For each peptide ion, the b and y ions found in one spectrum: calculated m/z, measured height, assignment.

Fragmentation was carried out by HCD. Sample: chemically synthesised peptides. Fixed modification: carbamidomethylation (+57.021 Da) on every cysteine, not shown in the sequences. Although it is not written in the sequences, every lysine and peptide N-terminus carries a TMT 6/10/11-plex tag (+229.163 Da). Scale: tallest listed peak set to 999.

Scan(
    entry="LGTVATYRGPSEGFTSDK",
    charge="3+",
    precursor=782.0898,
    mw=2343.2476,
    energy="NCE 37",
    ms2={376.276: (999, "y1"), 343.254: (353, "b1"), 984.997: (353, "b17^2+"), 546.324: (294, "b8^2+"), 883.472: (294, "y6"), 1001.508: (294, "y17^2+"), 501.323: (235, "b3"), 578.335: (235, "y3"), 600.392: (235, "b4"), 671.429: (235, "b5"), 679.382: (235, "y4"), 772.477: (235, "b6"), 731.399: (176, "b12^2+"), 400.276: (118, "b2"), 491.303: (118, "y2"), 872.939: (118, "y14^2+"), 935.540: (118, "b7"), 1253.621: (118, "y10"), 826.451: (59, "y5"), 922.473: (59, "y15^2+")}
)

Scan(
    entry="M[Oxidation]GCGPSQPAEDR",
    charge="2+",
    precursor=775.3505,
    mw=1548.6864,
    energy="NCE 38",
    ms2={175.119: (999, "y1"), 899.422: (689, "y8"), 587.278: (619, "y5"), 290.146: (599, "y2"), 1173.495: (280, "y11"), 956.443: (250, "y9"), 963.423: (130, "b7"), 715.337: (120, "y6"), 377.206: (110, "b1"), 651.279: (90, "b4"), 594.258: (50, "b3"), 1116.474: (50, "y10"), 419.188: (40, "y3"), 835.364: (40, "b6"), 434.227: (30, "b2"), 490.226: (30, "y4"), 802.369: (30, "y7"), 1375.582: (30, "b11"), 450.215: (20, "y8^2+"), 1260.555: (20, "b10")}
)

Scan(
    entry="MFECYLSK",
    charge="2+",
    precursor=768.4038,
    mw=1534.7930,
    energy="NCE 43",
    ms2={361.211: (999, "b1"), 637.322: (509, "b3"), 508.279: (440, "b2"), 463.308: (290, "y2"), 797.352: (290, "b4"), 376.276: (240, "y1"), 576.392: (120, "y3"), 960.416: (60, "b5"), 739.455: (50, "y4"), 899.486: (30, "y5"), 1028.528: (20, "y6"), 1073.500: (20, "b6")}
)

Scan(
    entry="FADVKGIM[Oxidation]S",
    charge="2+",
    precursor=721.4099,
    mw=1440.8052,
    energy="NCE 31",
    ms2={563.303: (999, "b3"), 595.371: (939, "b7^2+"), 668.889: (400, "b8^2+"), 510.318: (340, "b5^2+"), 377.239: (320, "b1"), 538.829: (290, "b6^2+"), 879.517: (270, "y6"), 448.276: (160, "b2"), 662.371: (130, "b4"), 1065.581: (100, "y8"), 780.449: (80, "y5"), 253.085: (50, "y2"), 994.544: (50, "y7"), 1019.629: (30, "b5"), 1076.651: (30, "b6"), 1189.734: (30, "b7")}
)

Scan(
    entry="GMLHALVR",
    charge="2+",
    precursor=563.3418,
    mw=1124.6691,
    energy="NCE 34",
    ms2={370.210: (999, "b5^2+"), 175.119: (809, "y1"), 334.691: (679, "b4^2+"), 426.752: (509, "b6^2+"), 531.316: (360, "b3"), 852.496: (290, "b6"), 739.412: (240, "b5"), 668.375: (220, "b4"), 476.286: (180, "b7^2+"), 951.565: (180, "b7"), 418.232: (160, "b2"), 595.367: (120, "y5"), 287.192: (100, "b1"), 458.309: (80, "y4"), 708.452: (70, "y6"), 839.492: (50, "y7"), 274.187: (40, "y2"), 387.271: (40, "y3")}
)

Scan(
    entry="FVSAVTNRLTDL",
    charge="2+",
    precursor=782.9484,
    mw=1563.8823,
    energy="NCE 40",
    ms2={377.239: (999, "b1"), 634.376: (689, "b4"), 733.445: (539, "b5"), 476.307: (390, "b2"), 717.401: (340, "b11^2+"), 563.339: (320, "b3"), 1089.590: (320, "y10"), 552.822: (210, "b8^2+"), 1188.658: (150, "y11"), 948.535: (140, "b7"), 834.492: (120, "b6"), 617.362: (100, "y5"), 1002.558: (100, "y9"), 931.521: (80, "y8"), 247.129: (70, "y2"), 832.452: (70, "y7"), 731.405: (50, "y6"), 132.102: (40, "y1")}
)

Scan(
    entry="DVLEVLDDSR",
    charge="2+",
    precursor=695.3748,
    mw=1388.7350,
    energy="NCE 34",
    ms2={262.151: (999, "y2"), 1128.599: (310, "b8"), 686.392: (300, "b4"), 377.178: (210, "y3"), 785.461: (160, "b5"), 345.197: (130, "b1"), 1013.572: (130, "b7"), 444.266: (100, "b2"), 557.350: (90, "b3"), 175.119: (70, "y1"), 704.357: (60, "y6"), 1045.552: (60, "y9"), 898.545: (50, "b6"), 946.484: (40, "y8"), 833.400: (30, "y7"), 492.205: (20, "y4"), 605.289: (20, "y5"), 1215.631: (20, "b9")}
)

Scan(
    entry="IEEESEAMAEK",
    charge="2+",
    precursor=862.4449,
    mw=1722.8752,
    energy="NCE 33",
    ms2={376.276: (999, "y1"), 343.254: (789, "b1"), 472.297: (609, "b2"), 576.355: (539, "y3"), 946.457: (509, "b6"), 1017.494: (509, "b7"), 730.382: (450, "b4"), 778.433: (430, "y5"), 601.339: (420, "b3"), 505.318: (410, "y2"), 707.396: (370, "y4"), 994.508: (350, "y7"), 1148.534: (290, "b8"), 1381.635: (270, "y10"), 817.414: (240, "b5"), 1219.571: (200, "b9"), 1348.614: (200, "b10"), 1123.550: (180, "y8"), 1252.593: (160, "y9"), 907.476: (140, "y6")}
)

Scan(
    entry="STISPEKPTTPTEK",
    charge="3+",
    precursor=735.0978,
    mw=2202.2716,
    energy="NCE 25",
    ms2={601.363: (999, "b7^2+"), 680.416: (490, "y8^2+"), 750.937: (430, "b10^2+"), 703.419: (420, "y4"), 1002.567: (370, "y7"), 793.464: (220, "y10^2+"), 844.461: (210, "b6"), 836.980: (200, "y11^2+"), 618.366: (190, "b4"), 700.414: (180, "b9^2+"), 376.276: (170, "y1"), 531.334: (170, "b3"), 914.509: (130, "b13^2+"), 317.202: (100, "b1"), 944.046: (100, "y13^2+"), 418.250: (90, "b2"), 893.522: (90, "y12^2+"), 501.787: (40, "y7^2+"), 649.890: (40, "b8^2+"), 505.318: (30, "y2"), 1201.719: (30, "b7"), 849.988: (20, "b12^2+"), 352.213: (10, "y4^2+")}
)